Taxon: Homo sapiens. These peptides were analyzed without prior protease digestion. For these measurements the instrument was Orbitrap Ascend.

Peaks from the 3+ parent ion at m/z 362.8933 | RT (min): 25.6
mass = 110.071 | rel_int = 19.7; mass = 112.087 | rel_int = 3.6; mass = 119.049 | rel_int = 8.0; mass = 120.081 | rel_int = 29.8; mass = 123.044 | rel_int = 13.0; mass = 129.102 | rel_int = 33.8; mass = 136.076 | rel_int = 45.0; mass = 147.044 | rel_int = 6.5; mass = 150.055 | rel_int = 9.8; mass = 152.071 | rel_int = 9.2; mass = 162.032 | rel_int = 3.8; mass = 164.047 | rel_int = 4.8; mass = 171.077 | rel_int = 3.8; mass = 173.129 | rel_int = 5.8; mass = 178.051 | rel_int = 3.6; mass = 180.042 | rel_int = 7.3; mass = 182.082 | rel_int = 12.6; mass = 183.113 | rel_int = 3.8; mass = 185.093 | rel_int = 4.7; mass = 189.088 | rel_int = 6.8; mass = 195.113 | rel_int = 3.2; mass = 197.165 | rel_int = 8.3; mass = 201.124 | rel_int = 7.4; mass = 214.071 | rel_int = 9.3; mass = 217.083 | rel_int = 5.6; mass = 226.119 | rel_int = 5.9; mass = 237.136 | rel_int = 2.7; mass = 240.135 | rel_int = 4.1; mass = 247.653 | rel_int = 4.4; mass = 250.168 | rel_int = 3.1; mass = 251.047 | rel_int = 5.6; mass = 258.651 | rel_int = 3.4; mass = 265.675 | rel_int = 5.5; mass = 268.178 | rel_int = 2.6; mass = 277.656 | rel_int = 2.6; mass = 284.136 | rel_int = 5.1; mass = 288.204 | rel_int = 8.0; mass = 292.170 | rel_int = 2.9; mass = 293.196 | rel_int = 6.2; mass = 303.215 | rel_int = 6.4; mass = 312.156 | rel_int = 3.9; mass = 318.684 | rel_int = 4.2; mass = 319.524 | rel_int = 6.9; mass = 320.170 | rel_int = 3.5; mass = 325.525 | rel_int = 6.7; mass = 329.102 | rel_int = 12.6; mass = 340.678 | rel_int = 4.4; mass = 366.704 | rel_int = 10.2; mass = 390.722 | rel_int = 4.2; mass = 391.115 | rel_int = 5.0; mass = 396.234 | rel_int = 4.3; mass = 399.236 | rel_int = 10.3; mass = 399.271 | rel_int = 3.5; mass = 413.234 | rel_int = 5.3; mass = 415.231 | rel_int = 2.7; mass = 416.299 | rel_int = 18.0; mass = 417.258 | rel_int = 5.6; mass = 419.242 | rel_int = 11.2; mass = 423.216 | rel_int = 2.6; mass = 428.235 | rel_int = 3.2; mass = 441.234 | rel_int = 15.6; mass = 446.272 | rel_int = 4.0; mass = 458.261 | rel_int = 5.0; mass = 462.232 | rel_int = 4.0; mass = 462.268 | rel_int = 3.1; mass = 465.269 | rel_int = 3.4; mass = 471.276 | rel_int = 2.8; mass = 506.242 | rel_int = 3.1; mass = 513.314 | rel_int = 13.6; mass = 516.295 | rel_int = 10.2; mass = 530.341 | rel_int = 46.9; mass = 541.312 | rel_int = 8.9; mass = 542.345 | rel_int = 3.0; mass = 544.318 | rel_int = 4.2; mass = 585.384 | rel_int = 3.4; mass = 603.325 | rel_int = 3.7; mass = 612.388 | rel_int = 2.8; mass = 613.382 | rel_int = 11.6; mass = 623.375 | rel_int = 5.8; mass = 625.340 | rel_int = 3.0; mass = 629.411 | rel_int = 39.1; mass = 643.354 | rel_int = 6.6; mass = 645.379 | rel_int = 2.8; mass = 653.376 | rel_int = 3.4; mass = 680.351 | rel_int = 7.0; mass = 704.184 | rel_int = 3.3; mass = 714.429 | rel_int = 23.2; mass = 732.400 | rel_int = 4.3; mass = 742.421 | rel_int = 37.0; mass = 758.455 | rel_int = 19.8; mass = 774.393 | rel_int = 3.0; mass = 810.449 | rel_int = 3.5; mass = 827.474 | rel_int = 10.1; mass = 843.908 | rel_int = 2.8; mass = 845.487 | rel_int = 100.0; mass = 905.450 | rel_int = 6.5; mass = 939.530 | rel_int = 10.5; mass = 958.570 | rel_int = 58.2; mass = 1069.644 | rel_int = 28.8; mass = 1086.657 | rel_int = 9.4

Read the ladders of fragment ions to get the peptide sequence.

Converting the precursor at m/z 362.8933 (3+) to neutral mass gives 1085.658 Da.

Series: y; read from: C-terminus; start: water plus a proton (19.018):
y2 288.204: +269.186 = a gap that could be L/I + R
y3 416.299: +128.095 = K
y4 530.341: +114.042 = N
y5 629.411: +99.070 = V
y6 758.455: +129.044 = E
y7 845.487: +87.032 = S
y8 958.570: +113.083 = L/I
Gap between the last y ion and the whole peptide (MH+): 128.10 = K

Combined: KLSEVNK(269.186 Da). These steps give only the mass of each gap. Leu and Ile weigh the same, so both are written L.

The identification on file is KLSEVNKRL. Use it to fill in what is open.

- RL: calculated 269.185, observed 269.186
Calculated mass 1085.656 Da; observed 1085.658 Da.

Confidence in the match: 99%
Peak assignments:
ion	m/z
imm. R-NH3	112.09
y4(2+)	265.68
y2	288.20
y3-NH3	399.27
y3	416.30
b4-NH3	441.23
b4	458.26
y8-NH3(2+)	471.28
y4-NH3	513.31
y4	530.34
y5-NH3	612.39
y5	629.41
y6	758.46
y7-H2O	827.47
y7	845.49
y8	958.57